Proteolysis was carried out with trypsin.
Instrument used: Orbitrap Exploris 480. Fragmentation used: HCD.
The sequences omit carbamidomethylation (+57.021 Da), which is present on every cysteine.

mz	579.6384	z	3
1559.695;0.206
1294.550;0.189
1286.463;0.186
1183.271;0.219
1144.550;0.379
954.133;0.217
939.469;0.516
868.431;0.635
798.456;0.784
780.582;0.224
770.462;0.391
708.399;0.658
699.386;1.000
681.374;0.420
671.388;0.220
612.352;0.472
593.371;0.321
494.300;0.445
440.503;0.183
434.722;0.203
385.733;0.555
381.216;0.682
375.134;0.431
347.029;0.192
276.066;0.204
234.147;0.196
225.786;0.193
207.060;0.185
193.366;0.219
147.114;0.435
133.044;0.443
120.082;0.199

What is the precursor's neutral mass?
1735.893 Da, from (m/z − 1.00728) × 3.

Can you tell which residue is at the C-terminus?
It is lysine (K).

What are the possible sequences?
LNRLDSVACDVLFSK
Confidence: secure

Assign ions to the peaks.
y1 147.114
y2 234.147
y3 381.216
y4 494.300
y5 593.371
y6 708.399
y7 868.431
y7++ 434.722
y8 939.469
b5 612.352
b6 699.386
b7 798.456
b10 1144.550
b6-H2O 681.374
a6 671.388
a7 770.462
int(CD) 276.066
int(CDV) 375.134
F immonium 120.082
C(cam) immonium 133.044